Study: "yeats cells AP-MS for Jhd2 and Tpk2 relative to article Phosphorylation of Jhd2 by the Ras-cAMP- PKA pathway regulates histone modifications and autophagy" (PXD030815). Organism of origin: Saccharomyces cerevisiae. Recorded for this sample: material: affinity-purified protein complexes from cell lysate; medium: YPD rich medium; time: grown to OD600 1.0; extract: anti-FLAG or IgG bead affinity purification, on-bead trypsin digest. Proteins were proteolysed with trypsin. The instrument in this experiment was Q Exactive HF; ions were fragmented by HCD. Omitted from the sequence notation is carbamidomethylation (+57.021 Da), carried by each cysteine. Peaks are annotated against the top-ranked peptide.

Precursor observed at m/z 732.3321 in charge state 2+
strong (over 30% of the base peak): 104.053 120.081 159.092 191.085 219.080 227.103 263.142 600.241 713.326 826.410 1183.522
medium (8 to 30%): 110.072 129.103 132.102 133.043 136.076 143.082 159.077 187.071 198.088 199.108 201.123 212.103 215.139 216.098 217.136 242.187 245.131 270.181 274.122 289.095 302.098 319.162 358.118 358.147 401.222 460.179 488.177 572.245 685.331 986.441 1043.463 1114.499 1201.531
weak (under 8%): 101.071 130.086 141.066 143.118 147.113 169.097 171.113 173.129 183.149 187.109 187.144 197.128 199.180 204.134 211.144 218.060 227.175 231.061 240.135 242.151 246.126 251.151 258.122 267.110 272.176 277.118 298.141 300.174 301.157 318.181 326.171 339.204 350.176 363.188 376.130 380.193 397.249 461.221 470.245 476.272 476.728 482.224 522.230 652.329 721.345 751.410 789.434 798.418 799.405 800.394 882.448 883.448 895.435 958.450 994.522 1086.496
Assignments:
132.102 y1
263.142 y2
350.176 y3
187.071 b2
600.241 b5
713.326 b6
826.410 b7
986.441 b8
1043.463 b9
522.230 b9++
1114.499 b10
1201.531 b11
245.131 y2-H2O
1183.522 b11-H2O
159.077 a2
572.245 a5
685.331 a6
798.418 a7
958.450 a8
198.088 GAS-H2O internal
216.098 GAS internal
289.095 CGA internal
376.130 CGAS internal
380.193 EHL internal
104.053 imm(M)
110.072 imm(H)
120.081 imm(F)
133.043 imm(C(cam))
Proposed sequence: DAFEHLLCGASML
Estimated confidence: highly likely
Theoretical neutral mass: 1462.6585 Da; Cleavages seen: 9 of 12; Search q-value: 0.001; Source protein: Dihydroorotate dehydrogenase (fumarate) (URA1, P28272); Protein positions: 259-271; Order not shown by the fragments: D1-A2, F3-H5